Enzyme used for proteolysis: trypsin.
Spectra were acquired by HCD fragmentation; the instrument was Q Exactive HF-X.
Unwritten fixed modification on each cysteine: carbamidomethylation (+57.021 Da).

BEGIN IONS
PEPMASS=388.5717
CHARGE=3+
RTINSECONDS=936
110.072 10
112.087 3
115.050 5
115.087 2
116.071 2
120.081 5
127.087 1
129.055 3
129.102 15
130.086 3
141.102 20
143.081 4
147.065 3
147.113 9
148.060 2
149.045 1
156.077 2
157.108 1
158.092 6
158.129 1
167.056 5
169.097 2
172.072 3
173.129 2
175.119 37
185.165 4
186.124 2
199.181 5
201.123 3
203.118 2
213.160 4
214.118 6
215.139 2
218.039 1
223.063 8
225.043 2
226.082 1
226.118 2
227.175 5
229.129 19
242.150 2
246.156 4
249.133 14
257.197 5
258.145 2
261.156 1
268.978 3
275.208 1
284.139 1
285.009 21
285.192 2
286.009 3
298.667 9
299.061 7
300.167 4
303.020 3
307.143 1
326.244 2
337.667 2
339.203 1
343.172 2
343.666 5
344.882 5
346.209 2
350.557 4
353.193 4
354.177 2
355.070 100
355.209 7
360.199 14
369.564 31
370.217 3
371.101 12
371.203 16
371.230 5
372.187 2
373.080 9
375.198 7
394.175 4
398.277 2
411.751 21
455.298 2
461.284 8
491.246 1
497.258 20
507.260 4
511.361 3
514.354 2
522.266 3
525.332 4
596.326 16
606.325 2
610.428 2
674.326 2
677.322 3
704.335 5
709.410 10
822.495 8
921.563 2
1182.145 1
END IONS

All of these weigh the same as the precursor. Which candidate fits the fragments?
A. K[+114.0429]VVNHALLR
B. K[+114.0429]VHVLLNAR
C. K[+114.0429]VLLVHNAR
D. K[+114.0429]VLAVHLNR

The answer is C. Matched b and y ion counts: 5 for A, 7 for B, 14 for C and 8 for D.

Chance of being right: 99%
Peak assignments: y1 175.119, y7^2 411.751, y4 497.258, y2-17 229.129, y5 596.326, y4^2 249.133, y3 360.199, immonium H 110.072, y6 709.410, y5^2 298.667, y8^2 461.284, y7 822.495, y6^2 355.209, y1-17 158.092, y2 246.156, immonium R-17 112.087, y8 921.563, b3 455.298, int VLL 326.244, y3-17 343.172, y1-18 157.108